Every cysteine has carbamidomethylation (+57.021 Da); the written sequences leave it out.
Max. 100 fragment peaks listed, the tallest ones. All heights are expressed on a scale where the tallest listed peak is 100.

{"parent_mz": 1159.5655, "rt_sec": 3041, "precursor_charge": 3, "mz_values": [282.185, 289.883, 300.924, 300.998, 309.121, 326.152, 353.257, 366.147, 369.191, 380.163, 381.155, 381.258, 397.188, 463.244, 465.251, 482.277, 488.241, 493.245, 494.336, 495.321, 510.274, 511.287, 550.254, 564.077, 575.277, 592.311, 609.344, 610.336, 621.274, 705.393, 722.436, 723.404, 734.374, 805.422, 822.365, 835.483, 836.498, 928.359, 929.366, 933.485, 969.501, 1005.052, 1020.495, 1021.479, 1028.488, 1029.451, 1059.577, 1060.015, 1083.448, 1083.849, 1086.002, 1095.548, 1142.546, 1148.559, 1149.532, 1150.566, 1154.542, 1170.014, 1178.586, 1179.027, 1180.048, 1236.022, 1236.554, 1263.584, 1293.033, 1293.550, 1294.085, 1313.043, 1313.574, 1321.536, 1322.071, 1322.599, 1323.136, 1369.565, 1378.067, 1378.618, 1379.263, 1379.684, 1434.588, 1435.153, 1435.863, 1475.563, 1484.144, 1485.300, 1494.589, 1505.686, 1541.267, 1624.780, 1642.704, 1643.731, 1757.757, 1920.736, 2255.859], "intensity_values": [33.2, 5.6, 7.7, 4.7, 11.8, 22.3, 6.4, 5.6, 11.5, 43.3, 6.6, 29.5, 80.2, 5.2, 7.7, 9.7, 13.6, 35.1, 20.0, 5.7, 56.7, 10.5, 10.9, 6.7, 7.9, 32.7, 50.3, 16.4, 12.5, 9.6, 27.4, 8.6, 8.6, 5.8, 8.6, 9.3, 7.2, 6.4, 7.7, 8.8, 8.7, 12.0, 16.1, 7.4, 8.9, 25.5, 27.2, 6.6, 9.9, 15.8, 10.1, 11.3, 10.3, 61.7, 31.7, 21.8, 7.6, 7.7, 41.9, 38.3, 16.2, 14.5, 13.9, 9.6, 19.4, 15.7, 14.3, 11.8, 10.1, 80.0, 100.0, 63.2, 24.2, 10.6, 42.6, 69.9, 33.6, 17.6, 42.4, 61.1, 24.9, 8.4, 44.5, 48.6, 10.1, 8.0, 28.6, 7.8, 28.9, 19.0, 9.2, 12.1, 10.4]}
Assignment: NNPAIVIIGNNGQIHYDHQN(+0.98)DGASQALASCQR
Reliability: 0.60
Alternatives: NNPAIVIIGNNGQ(+0.98)IHYDHQNDGASQALASCQR (0.15); NNPAIVIIGNN(+0.98)GQIHYDHQNDGASQALASCQR (0.10)
Too few site-determining ions to place the modification firmly.
Source protein: Protein ERGIC-53 (LMAN1, P49257) | Precursor neutral mass: 3475.675 Da
Ion assignments (first sequence):
282.185,int PAI
309.121,b3-NH3
326.152,b3
369.191,a4
380.163,b4-NH3
381.155,int DHQ
397.188,b4
482.277,a5
493.245,b5-NH3
494.336,int PAIVI
510.274,b5
550.254,y4
592.311,b6-NH3
609.344,b6
621.274,y5
705.393,b7-NH3
722.436,b7
734.374,y6
822.365,y15 2+
1020.495,y9
1148.559,y11
1170.014,y21-H2O 2+
1179.027,y21 2+
1236.022,y22 2+
1263.584,y12
1313.043,y24-NH3 2+
1378.618,y13
1624.780,y30 2+
1643.731,y15

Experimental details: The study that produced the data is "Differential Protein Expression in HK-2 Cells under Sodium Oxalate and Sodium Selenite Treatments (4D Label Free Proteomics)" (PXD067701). Source species: Homo sapiens. Conditions of this sample: strain: HK-2; material: cells. The enzyme used for digestion was trypsin. Which instrument and fragmentation? Q Exactive and HCD.